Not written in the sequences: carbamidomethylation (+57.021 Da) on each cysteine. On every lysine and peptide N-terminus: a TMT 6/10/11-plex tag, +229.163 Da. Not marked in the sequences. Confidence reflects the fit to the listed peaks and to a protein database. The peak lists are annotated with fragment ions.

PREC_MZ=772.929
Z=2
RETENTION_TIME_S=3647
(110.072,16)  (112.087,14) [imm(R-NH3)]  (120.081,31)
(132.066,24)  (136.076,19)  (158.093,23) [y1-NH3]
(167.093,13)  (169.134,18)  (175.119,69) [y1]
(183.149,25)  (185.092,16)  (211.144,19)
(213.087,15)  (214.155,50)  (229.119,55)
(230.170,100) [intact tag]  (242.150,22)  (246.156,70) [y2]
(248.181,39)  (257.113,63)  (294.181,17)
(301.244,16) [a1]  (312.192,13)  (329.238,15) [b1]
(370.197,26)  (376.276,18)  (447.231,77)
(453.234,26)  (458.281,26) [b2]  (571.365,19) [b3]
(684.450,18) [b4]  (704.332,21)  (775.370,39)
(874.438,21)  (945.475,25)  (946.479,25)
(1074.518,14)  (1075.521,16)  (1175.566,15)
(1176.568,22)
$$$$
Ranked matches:
  VELLAQATEDAR (99%)
Mods: only the fixed ones
Chemical formula: C63[13C]4H114N17[15N]O23
Calculated monoisotopic mass: 1543.8409 Da
Intensity explained: 32%
Cleavages seen: 6 of 11
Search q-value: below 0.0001
Organism: Synechococcus elongatus
Precursor neutral mass: 1543.843 Da
Order not fixed by the main ion series: A5-D10

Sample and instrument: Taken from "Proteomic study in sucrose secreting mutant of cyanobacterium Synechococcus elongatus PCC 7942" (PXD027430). The sample originates from Synechococcus elongatus PCC 7942 = FACHB-805. Protein cleavage by trypsin. The measurements were made on Q Exactive HF.